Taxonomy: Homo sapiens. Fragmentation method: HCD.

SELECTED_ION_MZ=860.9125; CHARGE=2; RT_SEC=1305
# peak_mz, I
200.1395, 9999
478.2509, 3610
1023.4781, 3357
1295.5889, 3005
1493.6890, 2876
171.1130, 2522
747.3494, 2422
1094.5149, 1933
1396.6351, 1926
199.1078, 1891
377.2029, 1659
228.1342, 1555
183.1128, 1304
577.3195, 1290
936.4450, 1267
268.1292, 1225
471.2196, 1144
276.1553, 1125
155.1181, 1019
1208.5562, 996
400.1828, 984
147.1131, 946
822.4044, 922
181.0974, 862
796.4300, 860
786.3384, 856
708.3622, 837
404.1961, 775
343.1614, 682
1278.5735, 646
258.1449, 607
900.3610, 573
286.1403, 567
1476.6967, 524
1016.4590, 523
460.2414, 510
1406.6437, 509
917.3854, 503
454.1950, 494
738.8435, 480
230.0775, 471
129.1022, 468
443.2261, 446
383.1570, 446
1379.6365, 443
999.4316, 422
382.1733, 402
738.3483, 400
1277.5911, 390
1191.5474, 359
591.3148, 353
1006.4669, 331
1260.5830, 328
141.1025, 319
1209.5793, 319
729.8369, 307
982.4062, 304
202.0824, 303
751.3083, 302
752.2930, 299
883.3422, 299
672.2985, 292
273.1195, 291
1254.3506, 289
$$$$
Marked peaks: y1-H2O 129.1022, y1 147.1131, int PT-CO 171.1130, int PT-H2O 181.0974, int PT 199.1078, a2 200.1395, int SN 202.0824, b2 228.1342, y2-H2O 258.1449, int PTS-H2O 268.1292, int SNA 273.1195, y2 276.1553, int PTS 286.1403, y3 377.2029, int PTSN 400.1828, y4-H2O 460.2414, int PTSNA 471.2196, y4 478.2509, y5 577.3195, y6 708.3622, y14-H2O²⁺ 738.3483, y14-H2O²⁺ 13C 738.8435, y14²⁺ 747.3494, y7 822.4044, y8 936.4450, y9 1023.4781, y10 1094.5149, y11 1208.5562, y12-NH3 1278.5735, y12 1295.5889, y13 1396.6351, y14 1493.6890
Peptide call: NIPTSNASNNMVTTEK
Confidence: 99%
Modified residues: none
Formula: C69H117N21O28S
Cleavages seen: 14 of 15
Protein match: Double-stranded RNA-specific adenosine deaminase (ADAR, P55265)
Species: Homo sapiens
Stretches of unproven order: N1-I2